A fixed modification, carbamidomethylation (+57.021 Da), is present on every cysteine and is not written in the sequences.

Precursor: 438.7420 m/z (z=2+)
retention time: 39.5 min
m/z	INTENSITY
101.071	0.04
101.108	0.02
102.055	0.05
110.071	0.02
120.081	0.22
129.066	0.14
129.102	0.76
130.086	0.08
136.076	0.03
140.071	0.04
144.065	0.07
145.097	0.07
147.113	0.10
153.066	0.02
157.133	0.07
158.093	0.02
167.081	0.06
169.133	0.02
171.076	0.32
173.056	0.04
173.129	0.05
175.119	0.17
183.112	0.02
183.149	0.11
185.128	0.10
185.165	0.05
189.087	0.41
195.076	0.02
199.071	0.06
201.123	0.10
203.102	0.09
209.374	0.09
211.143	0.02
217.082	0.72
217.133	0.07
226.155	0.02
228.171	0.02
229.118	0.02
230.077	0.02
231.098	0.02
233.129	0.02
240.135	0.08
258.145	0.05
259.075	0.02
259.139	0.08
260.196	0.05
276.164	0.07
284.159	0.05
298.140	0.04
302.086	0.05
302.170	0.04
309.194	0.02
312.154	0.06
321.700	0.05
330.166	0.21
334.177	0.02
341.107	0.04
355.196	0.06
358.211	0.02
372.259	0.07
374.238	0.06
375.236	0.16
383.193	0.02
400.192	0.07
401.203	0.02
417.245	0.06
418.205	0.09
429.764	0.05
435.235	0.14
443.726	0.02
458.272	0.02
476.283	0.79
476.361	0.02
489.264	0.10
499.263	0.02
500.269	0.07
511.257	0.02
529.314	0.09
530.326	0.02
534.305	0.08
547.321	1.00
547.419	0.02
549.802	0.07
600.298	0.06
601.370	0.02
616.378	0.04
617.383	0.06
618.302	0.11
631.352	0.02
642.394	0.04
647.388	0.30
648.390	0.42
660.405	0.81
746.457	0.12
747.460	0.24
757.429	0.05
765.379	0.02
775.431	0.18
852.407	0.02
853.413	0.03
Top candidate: TDLATVTR
Match confidence: 0.99
Mods: none | Theoretical neutral mass: 875.4712 Da | Error: -2.0 ppm | Intensity explained: 49% | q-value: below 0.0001 | Protein: Uncharacterized protein (BSQ49_01345, A0A3Q8C8H9) | Position in protein: 101-108 | Taxon: Liquorilactobacillus hordei | Precursor neutral mass: 875.469 Da
What each peak is: 547.321 -> y5 | 660.405 -> y6 | 476.283 -> y4 | 217.082 -> b2 | 189.087 -> a2 | 330.166 -> b3 | 775.431 -> y7 | 175.119 -> y1 | 375.236 -> y3 | 201.123 -> int(TV) | 185.128 -> int(LA) | 529.314 -> y5-H2O | 259.139 -> y2-NH3 | 276.164 -> y2 | 157.133 -> int(LA-CO) | 199.071 -> b2-H2O | 312.154 -> b3-H2O | 321.700 -> y6-H2O^2+ | 173.129 -> int(TV-CO) | 642.394 -> y6-H2O | 302.170 -> a3 | 401.203 -> b4 | 229.118 -> int(DL) | 358.211 -> y3-NH3 | 158.093 -> y1-NH3 | 383.193 -> b4-H2O | 458.272 -> y4-H2O | 183.112 -> int(TV-H2O)
Probably mixed in: TEKTSFEDNLK (3+), giving 147.113 -> y1 | 231.098 -> b2 | 260.196 -> y2 | 374.238 -> y3 | 489.264 -> y4 | 765.379 -> y6 | 852.407 -> y7

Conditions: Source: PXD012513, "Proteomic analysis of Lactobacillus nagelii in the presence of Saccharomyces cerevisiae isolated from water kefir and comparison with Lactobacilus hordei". Enzyme used for proteolysis: trypsin. Peptides were fragmented with HCD and the spectra were recorded on Q Exactive HF.